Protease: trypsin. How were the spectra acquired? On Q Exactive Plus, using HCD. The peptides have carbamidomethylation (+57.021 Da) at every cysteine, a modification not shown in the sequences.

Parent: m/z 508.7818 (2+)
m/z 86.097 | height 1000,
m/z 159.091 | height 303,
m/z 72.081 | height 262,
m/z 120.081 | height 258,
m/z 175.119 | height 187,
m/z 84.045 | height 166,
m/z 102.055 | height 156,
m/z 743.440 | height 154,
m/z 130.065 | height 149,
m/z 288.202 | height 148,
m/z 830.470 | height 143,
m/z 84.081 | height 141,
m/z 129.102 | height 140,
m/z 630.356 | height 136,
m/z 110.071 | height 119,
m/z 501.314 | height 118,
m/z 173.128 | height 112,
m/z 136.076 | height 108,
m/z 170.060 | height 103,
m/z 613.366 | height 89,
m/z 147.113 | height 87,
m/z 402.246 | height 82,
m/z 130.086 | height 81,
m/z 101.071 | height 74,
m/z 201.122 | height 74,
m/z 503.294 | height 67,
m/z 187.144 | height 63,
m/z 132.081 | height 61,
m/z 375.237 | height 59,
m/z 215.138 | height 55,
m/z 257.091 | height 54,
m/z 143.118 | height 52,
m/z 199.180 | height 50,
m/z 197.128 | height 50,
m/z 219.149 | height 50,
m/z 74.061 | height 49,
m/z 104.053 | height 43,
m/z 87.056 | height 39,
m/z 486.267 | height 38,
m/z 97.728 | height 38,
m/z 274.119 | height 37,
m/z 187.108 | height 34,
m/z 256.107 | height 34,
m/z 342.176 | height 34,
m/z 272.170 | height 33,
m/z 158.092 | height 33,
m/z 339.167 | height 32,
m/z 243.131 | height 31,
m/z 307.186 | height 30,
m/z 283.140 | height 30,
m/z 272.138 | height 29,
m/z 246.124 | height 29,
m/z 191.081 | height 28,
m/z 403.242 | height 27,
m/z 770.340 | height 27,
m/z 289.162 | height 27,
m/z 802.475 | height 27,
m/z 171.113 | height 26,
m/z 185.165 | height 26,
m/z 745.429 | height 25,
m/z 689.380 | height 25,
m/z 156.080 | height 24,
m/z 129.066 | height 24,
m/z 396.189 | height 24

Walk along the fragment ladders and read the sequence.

The precursor, m/z 508.7818 with charge state 2+, has neutral mass 1015.549 Da.

y ions read from the C-terminal end; the starting point is water plus a proton (19.018):
y1 175.119: +156.101 = R
y2 289.162: +114.043 = N
y3 402.246: +113.084 = L/I
y4 501.314: +99.068 = V
y5 630.356: +129.042 = E
y6 743.440: +113.084 = L/I
y7 830.470: +87.030 = S
Interval from the last y ion to the full peptide (MH+): 186.09 = W

Sequence matched: WSLEVLNR (theoretical mass 1015.545 Da). Caveat: nothing in these steps tells L from I.

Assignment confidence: very strong
Fragment ions: imm V at 72.081, imm E-18 at 84.045, imm L/I at 86.097, imm N at 87.056, imm E at 102.055, y1-17 at 158.092, imm W at 159.091, internal SL-28 at 173.128, y1 at 175.119, internal SL at 201.122, a2 at 246.124, b2-18 at 256.107, y2-17 at 272.138, b2 at 274.119, y2 at 289.162, y3 at 402.246, y4 at 501.314, y5 at 630.356, y6 at 743.440, y7 at 830.470